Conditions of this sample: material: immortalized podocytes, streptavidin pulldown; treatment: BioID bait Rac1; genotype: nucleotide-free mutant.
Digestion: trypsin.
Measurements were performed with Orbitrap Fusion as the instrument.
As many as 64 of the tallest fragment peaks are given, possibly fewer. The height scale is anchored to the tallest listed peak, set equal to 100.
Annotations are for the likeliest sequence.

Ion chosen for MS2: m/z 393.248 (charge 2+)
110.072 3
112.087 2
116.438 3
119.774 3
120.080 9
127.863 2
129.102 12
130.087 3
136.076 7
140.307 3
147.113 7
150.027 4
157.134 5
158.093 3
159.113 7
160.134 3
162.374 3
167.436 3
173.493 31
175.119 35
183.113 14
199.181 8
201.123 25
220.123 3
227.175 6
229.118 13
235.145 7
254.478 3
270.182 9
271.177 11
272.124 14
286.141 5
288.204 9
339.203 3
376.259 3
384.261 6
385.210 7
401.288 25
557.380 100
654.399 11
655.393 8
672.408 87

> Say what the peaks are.
175.119 [y1 +R]; 288.204 [y2 +I]; 401.288 [y3 +L]; 557.380 [y5 +GV]; 672.408 [y6 +D]; 229.118 [b2 +ID]; 286.141 [b3 +G]; 385.210 [b4 +V]; 158.093 [y1-NH3]; 271.177 [y2-NH3]; 384.261 [y3-NH3]; 654.399 [y6-H2O]; 201.123 [a2]; 199.181 [internal-LI-CO]; 227.175 [internal-LI]; 270.182 [internal-GVL]; 272.124 [internal-DGV]; 112.087 [imm R-NH3]

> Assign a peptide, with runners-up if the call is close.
{"IDGVLIR": "high"}